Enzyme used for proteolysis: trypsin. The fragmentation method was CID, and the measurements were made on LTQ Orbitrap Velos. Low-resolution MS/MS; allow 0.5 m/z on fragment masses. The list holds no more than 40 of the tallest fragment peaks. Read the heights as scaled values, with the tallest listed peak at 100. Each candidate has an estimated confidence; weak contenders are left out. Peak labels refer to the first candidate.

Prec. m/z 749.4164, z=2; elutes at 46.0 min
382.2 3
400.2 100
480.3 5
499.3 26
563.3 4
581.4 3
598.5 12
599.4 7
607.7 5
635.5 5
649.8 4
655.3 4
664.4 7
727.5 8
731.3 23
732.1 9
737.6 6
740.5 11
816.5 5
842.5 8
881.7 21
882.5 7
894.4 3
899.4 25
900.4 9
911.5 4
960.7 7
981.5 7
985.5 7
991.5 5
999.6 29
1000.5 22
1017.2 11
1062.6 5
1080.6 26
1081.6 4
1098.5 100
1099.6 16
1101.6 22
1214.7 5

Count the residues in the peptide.
Its length is 15 residues.

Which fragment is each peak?
* 400.2 = y4
* 499.3 = y5
* 598.5 = y6
* 727.5 = y7
* 842.5 = y8
* 899.4 = y9
* 1000.5 = y10
* 1101.6 = y11
* 1214.7 = y12
* 664.4 = y13^2
* 999.6 = b10
* 1098.5 = b11
* 382.2 = y4-H2O
* 655.3 = y13-H2O^2
* 480.3 = b5-H2O
* 981.5 = b10-H2O
* 1080.6 = b11-H2O
* 740.5 = precursor-H2O^2
* 1099.6 = b11+i

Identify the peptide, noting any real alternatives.
1. VALLTTGDEVVPAGR 99%

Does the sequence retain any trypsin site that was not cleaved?
It has none.

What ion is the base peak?
m/z 400.2: y4, the last 4 residues (PAGR), charge 1+.

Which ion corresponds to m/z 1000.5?
m/z 1000.5 is y10: the last 10 residues (TGDEVVPAGR), charge 1+.

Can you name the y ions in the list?
y4, y5, y6, y7, y8, y9, y10, y11, y12 and y13.